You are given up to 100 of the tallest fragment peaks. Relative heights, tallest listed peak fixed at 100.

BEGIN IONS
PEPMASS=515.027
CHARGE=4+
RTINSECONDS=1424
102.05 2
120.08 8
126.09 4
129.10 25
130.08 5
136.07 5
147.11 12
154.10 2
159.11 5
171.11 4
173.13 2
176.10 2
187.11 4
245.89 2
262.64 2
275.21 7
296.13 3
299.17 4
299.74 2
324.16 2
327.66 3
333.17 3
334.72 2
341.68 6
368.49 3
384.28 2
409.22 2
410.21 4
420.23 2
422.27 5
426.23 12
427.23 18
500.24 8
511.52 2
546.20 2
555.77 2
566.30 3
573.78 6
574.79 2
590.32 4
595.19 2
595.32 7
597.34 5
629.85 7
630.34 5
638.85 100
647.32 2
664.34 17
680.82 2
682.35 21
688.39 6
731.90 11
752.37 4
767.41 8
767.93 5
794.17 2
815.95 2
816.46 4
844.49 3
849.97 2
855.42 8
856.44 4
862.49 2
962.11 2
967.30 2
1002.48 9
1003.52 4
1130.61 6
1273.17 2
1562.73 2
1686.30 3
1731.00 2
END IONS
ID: (ac)-KQAGPASVPLRTEEEFKK (0.99)
Formula: C91H149N25O29
Monoisotopic mass: 2056.0953 Da
Matched intensity: 68%
Bonds covered: 11 of 17
Protein match: Protein disulfide-isomerase A3 (PDIA3, P30101)
Residues: 130-147
Protein's organism: Homo sapiens
Order taken from the database: A3-G4, L10-E15
Labelled peaks: 638.85: y10^2+, 129.10: y1-H2O, 682.35: b7, 427.23: b4, 664.34: b7-H2O, 426.23: y10^3+, 147.11: y1, 731.90: y12^2+, 767.41: y13^2+, 120.08: immonium F, 275.21: y2, 629.85: y10-H2O^2+, 595.32: b6, 341.68: b7^2+, 688.39: y11^2+, 422.27: y3, 130.08: y1-NH3, 159.11: int. SV-CO, 630.34: y10-NH3^2+, 171.11: b1, 299.17: b2, 410.21: b4-NH3, 187.11: int. SV, 590.32: y9^2+, 409.22: b4-H2O, 262.64: b5^2+, 815.95: y14^2+, 102.05: immonium E

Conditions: Sample: Homo sapiens. The proteins underwent trypsin digestion. Fragmentation type: HCD.